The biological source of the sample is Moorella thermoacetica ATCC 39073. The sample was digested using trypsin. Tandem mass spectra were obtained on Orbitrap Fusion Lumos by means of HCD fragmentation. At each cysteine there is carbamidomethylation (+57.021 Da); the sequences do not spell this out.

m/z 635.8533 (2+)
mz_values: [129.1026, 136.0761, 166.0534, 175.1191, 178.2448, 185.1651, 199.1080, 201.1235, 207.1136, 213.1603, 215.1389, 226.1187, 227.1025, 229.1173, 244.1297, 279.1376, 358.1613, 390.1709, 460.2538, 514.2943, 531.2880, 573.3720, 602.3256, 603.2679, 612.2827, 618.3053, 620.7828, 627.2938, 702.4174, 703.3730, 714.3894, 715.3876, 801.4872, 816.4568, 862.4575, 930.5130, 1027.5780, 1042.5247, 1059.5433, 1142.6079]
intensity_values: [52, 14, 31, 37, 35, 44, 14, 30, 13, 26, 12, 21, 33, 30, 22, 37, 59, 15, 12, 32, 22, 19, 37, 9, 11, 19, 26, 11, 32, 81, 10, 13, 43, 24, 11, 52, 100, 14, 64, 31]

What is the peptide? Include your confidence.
{"KDPEVEALITR": "99%"}

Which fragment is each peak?
175.12: y1+
573.37: y5+
702.42: y6+
801.49: y7+
1027.58: y9+
514.29: y9++
1142.61: y10+
244.13: b2+
226.12: b2-H2O+
227.10: b2-NH3+
358.16: internal-EVE
Likely also present: LVENLTAAGVER, 2+, precursor 636.35. Ions: b2+ 213.16, y4+ 460.25, y5+ 531.29, y6+ 602.33, y7+ 703.37, y8+ 816.46, y10+ 1059.54